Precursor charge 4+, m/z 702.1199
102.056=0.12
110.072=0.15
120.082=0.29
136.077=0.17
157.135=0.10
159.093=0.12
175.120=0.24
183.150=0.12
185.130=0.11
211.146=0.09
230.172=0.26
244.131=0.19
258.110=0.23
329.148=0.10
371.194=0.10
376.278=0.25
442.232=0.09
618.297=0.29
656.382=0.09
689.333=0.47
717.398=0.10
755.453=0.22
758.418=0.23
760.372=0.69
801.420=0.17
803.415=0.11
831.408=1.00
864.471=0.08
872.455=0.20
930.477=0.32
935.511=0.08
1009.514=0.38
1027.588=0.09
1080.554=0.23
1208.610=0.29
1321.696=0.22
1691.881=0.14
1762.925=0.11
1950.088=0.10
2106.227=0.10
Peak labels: 175.120: y1; 801.420: y6; 872.455: y7; 1009.514: y8; 1080.554: y9; 1208.610: y10; 1321.696: y11; 1691.881: y15; 1762.925: y16; 618.297: b4; 689.333: b5; 760.372: b6; 831.408: b7; 930.477: b8; 803.415: a7; 157.135: int(LA-28); 185.130: int(LA); 258.110: int(DAA); 329.148: int(DAAA); 371.194: int(LAAD); 110.072: immonium H; 120.082: immonium F; 159.093: immonium W; 230.172: cleaved tag
Proposed sequence: [TMT6plex]-TDGDAAAVLAADALLQAHAGHWFVR
Certainty: confident, 99%
Modifications: a TMT 6/10/11-plex tag on the N-terminus; Matched intensity: 75%; Neutral mass: 2804.450 Da; Residues the ladder does not order: T1-D4, A11-L14, G20-V24

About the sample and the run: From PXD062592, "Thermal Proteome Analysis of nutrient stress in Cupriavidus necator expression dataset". Derived from Cupriavidus necator H16. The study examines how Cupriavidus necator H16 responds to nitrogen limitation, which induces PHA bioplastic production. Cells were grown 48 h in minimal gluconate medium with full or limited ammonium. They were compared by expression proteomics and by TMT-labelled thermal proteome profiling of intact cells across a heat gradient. Sample details: strain: H16; material: cells. The protease used was trypsin. The experiment used Q Exactive as its mass spectrometer. Charge deconvolution was applied to those fragments whose charge was readable.